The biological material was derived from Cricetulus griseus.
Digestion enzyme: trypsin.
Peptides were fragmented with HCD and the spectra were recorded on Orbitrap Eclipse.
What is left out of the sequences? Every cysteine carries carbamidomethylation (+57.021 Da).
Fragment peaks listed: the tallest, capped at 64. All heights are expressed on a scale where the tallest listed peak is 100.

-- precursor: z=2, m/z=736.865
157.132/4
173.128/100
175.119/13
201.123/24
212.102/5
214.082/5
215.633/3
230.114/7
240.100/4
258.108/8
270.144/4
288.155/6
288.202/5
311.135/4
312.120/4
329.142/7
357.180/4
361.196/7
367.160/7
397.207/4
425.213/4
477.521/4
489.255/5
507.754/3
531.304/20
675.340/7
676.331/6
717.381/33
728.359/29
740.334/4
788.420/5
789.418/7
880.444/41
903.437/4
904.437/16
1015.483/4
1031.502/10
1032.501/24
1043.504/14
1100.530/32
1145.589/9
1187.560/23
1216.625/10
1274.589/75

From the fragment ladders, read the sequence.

Precursor neutral mass is 1471.715 Da (m/z 736.865, charge state 2+).

y ladder (C-terminus first), start = water + proton (19.018):
y1 175.119: +156.101 = R
y2 361.196: +186.077 = W
y3 489.255: +128.059 = Q
y4 675.340: +186.085 = W
y5 788.420: +113.080 = L/I
y6 903.437: +115.017 = D
y7 1031.502: +128.065 = Q
Last y ion to whole peptide (MH+): 441.22 = a gap (residues unknown)

b ions read from the N-terminal end; the starting point is a proton (1.007):
b2 258.108: +257.101 = a gap, perhaps A + W, or C(+57.02) + P, or E + Q
b3 329.142: +71.034 = A

From b 329.142, y 1031.502 and the neutral mass: 113.09 = L/I

Reading, N- to C-terminus: {257.101}ALQDLWQWR (unresolved stretches are given as masses). L stands for leucine or isoleucine, which have the same mass.

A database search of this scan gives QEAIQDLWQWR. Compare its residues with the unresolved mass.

- QE: calculated 257.101, observed 257.101
The whole peptide comes to 1471.721 Da, against 1471.715 measured.

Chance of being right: 99%
Fragment matches: 175.119 is y1, 230.114 is a2, 240.100 is b2-H2O, 258.108 is b2, 311.135 is b3-H2O, 312.120 is b3-NH3, 329.142 is b3, 361.196 is y2, 489.255 is y3, 675.340 is y4, 728.359 is precursor-NH3++, 788.420 is y5, 903.437 is y6, 1031.502 is y7